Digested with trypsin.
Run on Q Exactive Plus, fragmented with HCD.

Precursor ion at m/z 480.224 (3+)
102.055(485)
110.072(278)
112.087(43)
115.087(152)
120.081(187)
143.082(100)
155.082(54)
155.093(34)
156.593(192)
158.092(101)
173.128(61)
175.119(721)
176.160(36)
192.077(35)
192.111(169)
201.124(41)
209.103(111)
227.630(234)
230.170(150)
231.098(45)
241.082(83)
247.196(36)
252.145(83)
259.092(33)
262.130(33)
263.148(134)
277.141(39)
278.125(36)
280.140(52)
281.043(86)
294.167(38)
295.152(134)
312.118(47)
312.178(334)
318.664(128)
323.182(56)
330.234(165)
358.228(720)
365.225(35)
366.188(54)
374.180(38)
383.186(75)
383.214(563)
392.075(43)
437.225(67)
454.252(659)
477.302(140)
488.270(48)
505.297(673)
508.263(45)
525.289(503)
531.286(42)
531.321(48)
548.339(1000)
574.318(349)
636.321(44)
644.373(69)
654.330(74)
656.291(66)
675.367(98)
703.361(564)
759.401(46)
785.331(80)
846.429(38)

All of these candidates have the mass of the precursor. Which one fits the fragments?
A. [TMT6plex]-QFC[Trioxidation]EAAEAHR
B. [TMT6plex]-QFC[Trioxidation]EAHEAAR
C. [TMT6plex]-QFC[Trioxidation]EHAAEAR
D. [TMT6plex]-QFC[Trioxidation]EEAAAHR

D, i.e. [TMT6plex]-QFC[Trioxidation]EEAAAHR.

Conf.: fairly high
Peak assignments:
175.119,y1
312.178,y2
156.593,y2++
383.214,y3
192.111,y3++
454.252,y4
227.630,y4++
525.289,y5
263.148,y5++
654.330,y6
358.228,b1
505.297,b2
656.291,b3
785.331,b4
158.092,y1-NH3
294.167,y2-H2O
295.152,y2-NH3
366.188,y3-NH3
437.225,y4-NH3
508.263,y5-NH3
636.321,y6-H2O
318.664,y6-H2O++
383.186,y7-H2O++
488.270,b2-NH3
330.234,a1
477.302,a2
115.087,internal-AA-CO
143.082,internal-AA
209.103,internal-AH
231.098,internal-EE-CO
241.082,internal-EE-H2O
259.092,internal-EE
280.140,internal-AAH
281.043,internal-C[Trioxidation]E
102.055,imm E
110.072,imm H
112.087,imm R-NH3
120.081,imm F
230.170,cleaved tag